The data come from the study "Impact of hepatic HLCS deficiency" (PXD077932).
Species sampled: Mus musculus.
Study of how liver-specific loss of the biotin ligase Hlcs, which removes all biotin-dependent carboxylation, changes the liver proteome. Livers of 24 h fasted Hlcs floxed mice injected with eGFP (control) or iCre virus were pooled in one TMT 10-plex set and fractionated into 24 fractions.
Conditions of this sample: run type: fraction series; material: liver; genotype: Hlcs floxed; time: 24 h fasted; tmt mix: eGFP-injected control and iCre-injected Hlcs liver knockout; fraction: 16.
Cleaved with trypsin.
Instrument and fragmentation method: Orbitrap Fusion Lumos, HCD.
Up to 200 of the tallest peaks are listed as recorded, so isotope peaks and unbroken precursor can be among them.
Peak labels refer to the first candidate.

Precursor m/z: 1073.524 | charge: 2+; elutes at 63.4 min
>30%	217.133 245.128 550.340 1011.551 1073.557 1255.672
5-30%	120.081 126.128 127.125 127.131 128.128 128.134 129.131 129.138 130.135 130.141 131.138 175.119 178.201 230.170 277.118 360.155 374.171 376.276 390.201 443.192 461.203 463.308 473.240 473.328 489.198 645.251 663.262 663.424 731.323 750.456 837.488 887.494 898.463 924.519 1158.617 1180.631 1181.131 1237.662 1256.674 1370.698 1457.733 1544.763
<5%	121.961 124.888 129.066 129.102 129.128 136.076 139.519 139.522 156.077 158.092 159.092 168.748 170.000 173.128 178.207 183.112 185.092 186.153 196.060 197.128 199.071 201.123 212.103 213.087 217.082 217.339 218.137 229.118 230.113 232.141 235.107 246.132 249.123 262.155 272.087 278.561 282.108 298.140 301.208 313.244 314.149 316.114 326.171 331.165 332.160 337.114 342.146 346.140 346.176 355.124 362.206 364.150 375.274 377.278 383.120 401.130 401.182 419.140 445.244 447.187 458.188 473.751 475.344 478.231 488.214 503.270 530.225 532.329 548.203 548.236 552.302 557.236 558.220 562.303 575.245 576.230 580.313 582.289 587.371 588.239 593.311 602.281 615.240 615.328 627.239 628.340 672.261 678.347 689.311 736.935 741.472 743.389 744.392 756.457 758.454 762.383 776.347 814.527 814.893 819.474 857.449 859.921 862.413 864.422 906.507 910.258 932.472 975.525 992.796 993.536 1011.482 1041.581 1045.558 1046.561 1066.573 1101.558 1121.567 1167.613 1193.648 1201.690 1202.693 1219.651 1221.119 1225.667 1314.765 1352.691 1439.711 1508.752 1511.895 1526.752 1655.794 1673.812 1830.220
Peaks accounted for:
| m/z | ion |
|---|---|
| 376.276 | y1 |
| 463.308 | y2 |
| 550.340 | y3 |
| 663.424 | y4 |
| 750.456 | y5 |
| 837.488 | y6 |
| 924.519 | y7 |
| 1011.551 | y8 |
| 1158.617 | y9 |
| 1255.672 | y10 |
| 628.340 | y10^2 |
| 1370.698 | y11 |
| 1457.733 | y12 |
| 1544.763 | y13 |
| 1673.812 | y14 |
| 229.118 | b2 |
| 326.171 | b3 |
| 473.240 | b4 |
| 602.281 | b5 |
| 689.311 | b6 |
| 776.347 | b7 |
| 532.329 | y3-H2O |
| 819.474 | y6-H2O |
| 906.507 | y7-H2O |
| 993.536 | y8-H2O |
| 1237.662 | y10-H2O |
| 1352.691 | y11-H2O |
| 1439.711 | y12-H2O |
| 1526.752 | y13-H2O |
| 1655.794 | y14-H2O |
| 201.123 | a2 |
| 445.244 | a4 |
| 185.092 | internal-DP-CO |
| 199.071 | internal-ES-H2O |
| 213.087 | internal-DP |
| 217.082 | internal-ES |
| 217.133 | internal-PF-CO |
| 235.107 | internal-FS |
| 245.128 | internal-PF |
| 249.123 | internal-FE-CO |
| 277.118 | internal-FE |
| 314.149 | internal-PFS-H2O |
| 332.160 | internal-PFS |
| 346.140 | internal-FES-H2O |
| 360.155 | internal-DPF |
| 364.150 | internal-FES |
| 374.171 | internal-PFE |
| 419.140 | internal-ESSD |
| 447.187 | internal-SDPF |
| 461.203 | internal-PFES |
| 489.198 | internal-DPFE |
| 548.236 | internal-PFESS |
| 663.262 | internal-PFESSD |
| 120.081 | imm. F |
| 230.170 | tag ion |
| 126.128 | reporter ion |
| 127.125 | reporter ion |
| 127.131 | reporter ion |
| 128.128 | reporter ion |
| 128.134 | reporter ion |
| 129.128 | reporter ion |
| 129.131 | reporter ion |
| 129.138 | reporter ion |
| 130.135 | reporter ion |
| 130.141 | reporter ion |
| 131.138 | reporter ion |
| 218.137 | internal-PF-CO isotope |
| 246.132 | internal-PF isotope |
| 377.278 | y1 isotope |
| 1256.674 | y10 isotope |
Candidate: LDPFESSDPFSSSSISSK(tmt)
Certainty: very strong, 99%
Could also be: -
Mods: a TMT 6/10/11-plex tag on K18 | Backbone bonds with an ion: 16 of 17 | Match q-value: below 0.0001 | Taxon: Mus musculus | Measured neutral mass: 2145.033 Da